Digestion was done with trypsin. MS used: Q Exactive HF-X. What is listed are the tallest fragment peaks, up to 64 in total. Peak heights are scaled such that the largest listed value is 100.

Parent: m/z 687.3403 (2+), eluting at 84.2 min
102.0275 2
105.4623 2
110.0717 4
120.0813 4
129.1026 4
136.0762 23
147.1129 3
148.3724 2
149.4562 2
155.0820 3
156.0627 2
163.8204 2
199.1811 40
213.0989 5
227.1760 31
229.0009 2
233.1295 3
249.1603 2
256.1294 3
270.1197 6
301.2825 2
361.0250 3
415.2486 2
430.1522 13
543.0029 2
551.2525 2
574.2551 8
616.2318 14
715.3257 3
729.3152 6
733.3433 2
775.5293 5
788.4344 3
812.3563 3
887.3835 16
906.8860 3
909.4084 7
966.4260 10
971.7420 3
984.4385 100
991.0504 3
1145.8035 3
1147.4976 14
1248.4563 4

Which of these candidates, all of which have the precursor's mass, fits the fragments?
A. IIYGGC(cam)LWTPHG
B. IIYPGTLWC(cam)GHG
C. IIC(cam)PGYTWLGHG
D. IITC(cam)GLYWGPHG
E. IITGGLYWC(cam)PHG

B: IIYPGTLWC(cam)GHG.

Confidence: confident
Peak assignments: 110.07 = H immonium | 136.08 = Y immonium | 155.08 = internal PG | 199.18 = a2 | 213.10 = y2 | 227.18 = b2 | 256.13 = internal PGT | 270.12 = y3 | 430.15 = y4 | 574.26 = y10²⁺ | 616.23 = y5 | 715.33 = internal PGTLWC(cam) | 729.32 = y6 | 812.36 = y7-H2O | 887.38 = y8 | 966.43 = y9-H2O | 984.44 = y9 | 1147.50 = y10